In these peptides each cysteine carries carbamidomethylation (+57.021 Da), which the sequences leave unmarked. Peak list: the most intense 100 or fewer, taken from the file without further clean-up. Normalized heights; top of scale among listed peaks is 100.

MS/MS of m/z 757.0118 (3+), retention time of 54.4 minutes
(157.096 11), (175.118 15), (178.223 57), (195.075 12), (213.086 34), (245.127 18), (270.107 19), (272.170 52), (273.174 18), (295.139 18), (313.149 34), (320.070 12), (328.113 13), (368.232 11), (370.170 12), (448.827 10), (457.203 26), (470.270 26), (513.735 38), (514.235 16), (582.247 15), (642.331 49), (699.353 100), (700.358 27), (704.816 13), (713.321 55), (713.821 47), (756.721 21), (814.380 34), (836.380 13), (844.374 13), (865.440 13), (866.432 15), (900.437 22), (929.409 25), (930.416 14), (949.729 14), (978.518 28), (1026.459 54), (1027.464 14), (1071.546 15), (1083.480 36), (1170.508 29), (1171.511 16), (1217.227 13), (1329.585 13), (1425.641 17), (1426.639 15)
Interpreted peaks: y1 = 175.118; y2 = 272.170; y5 = 642.331; y6 = 699.353; y7 = 814.380; y8 = 929.409; y9 = 1026.459; y9 2+ = 513.735; y10 = 1083.480; y11 = 1170.508; y14 = 1425.641; y14 2+ = 713.321; b8 = 844.374; b2-H2O = 213.086; b3-H2O = 270.107; b6-H2O = 582.247; PF internal = 245.127; PSQ-H2O internal = 295.139; PSQ internal = 313.149; PDD internal = 328.113; GPSQ internal = 370.170; y2 M+1 = 273.174; y9 2+ M+1 = 514.235; y6 M+1 = 700.358; y14 2+ M+1 = 713.821; y8 M+1 = 930.416; y9 M+1 = 1027.464; y11 M+1 = 1171.511; y14 M+1 = 1426.639
Rank 1: (ac)-TSGPSQPFPSASGPDDGPSWPR (prob. 90%)
Modified residues: acetylation on the N-terminus | Molecular formula: C99H141N27O35 | Calculated mass: 2268.0083 Da | Intensity explained: 71% | Source protein: Anthranilate phosphoribosyltransferase (trpD, A0R048) | Residues: 2-23

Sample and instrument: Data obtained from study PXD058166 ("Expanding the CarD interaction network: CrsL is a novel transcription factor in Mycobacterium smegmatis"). Taxon: Mycolicibacterium smegmatis. Recorded for this sample: material: cells; genotype: ApeB-FLAG; treatment: anhydrotetracycline induction; dose: 10 ng/mL anhydrotetracycline; time: stationary phase (24 h); medium: Middlebrook 7H9 with 0.2% glycerol and 0.05% Tween 80; extract: anti-FLAG immunoprecipitation eluate. The digest was prepared with trypsin. Mass spectrometer Orbitrap Fusion Lumos, fragmentation HCD.